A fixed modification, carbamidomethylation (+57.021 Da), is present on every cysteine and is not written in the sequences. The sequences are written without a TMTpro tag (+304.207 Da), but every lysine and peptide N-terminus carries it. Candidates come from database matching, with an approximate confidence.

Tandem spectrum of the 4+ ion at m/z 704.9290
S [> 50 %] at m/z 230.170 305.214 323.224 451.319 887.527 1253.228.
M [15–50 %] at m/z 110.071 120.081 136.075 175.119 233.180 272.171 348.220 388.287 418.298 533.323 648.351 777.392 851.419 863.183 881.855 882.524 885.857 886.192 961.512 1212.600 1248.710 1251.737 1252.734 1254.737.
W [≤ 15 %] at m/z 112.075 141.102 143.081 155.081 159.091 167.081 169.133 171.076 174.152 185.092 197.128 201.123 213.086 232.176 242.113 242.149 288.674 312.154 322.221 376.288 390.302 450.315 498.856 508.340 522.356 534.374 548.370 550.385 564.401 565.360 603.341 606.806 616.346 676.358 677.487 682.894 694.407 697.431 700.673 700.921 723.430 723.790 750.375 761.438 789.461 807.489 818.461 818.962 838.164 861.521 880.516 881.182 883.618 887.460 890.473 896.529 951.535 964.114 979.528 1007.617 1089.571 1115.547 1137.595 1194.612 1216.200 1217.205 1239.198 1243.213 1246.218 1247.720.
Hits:
* LDDEIAQKNNALKK	99%
PTMs: only the fixed ones | Calculated monoisotopic mass: 2815.6914 Da | Explained intensity: 24% | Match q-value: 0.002 | Protein match: Myosin-11 (MYH11, P35749) | Location: 1099-1112 | Taxon: Homo sapiens | Order not fixed by the main ion series: none
Peak labels: 451.319 is y1+; 883.618 is y2+; 498.856 is y3++; 534.374 is y4++; 964.114 is y9++; 723.790 is y11+++; 418.298 is b1+; 533.323 is b2+; 648.351 is b3+; 777.392 is b4+; 890.473 is b5+; 961.512 is b6+; 1089.571 is b7+; 761.438 is b8++; 818.461 is b9++; 789.461 is b13+++; 390.302 is a1+; 700.673 is precursor-NH3++++; 305.214 is cleaved tag; 700.921 is precursor-NH3++++ iso1; 818.962 is b9++ iso1

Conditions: The analysed material came from Homo sapiens. The digestion used trypsin. Instrument: Orbitrap Exploris 480 (fragmentation by HCD).